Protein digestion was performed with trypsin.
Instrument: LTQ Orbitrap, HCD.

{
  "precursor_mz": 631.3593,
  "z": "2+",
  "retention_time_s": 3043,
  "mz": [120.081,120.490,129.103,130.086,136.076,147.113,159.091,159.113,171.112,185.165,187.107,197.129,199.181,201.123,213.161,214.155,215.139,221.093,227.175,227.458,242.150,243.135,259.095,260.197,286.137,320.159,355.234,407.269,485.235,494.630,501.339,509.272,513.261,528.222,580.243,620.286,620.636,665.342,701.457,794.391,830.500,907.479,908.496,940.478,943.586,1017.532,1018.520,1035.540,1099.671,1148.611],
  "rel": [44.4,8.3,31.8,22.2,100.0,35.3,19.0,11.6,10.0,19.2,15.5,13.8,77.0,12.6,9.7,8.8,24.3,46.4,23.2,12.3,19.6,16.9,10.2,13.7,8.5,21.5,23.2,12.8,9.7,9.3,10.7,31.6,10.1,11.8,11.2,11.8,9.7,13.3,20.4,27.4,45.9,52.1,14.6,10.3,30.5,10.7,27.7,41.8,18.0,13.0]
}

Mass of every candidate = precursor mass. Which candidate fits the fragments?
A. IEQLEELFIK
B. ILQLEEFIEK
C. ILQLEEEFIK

The answer is C.

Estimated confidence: 0.99
Peaks accounted for: [(147.113, "y1"), (260.197, "y2"), (407.269, "y3"), (665.342, "y5"), (794.391, "y6"), (907.479, "y7"), (1035.540, "y8"), (1148.611, "y9"), (227.175, "b2"), (355.234, "b3"), (129.103, "y1-H2O"), (130.086, "y1-NH3"), (1017.532, "y8-H2O"), (1018.520, "y8-NH3"), (509.272, "y8-H2O++"), (199.181, "a2"), (214.155, "int(LQ-CO)"), (215.139, "int(LE-CO)"), (242.150, "int(LQ)"), (243.135, "int(LE)"), (259.095, "int(EE)"), (120.081, "F immonium")]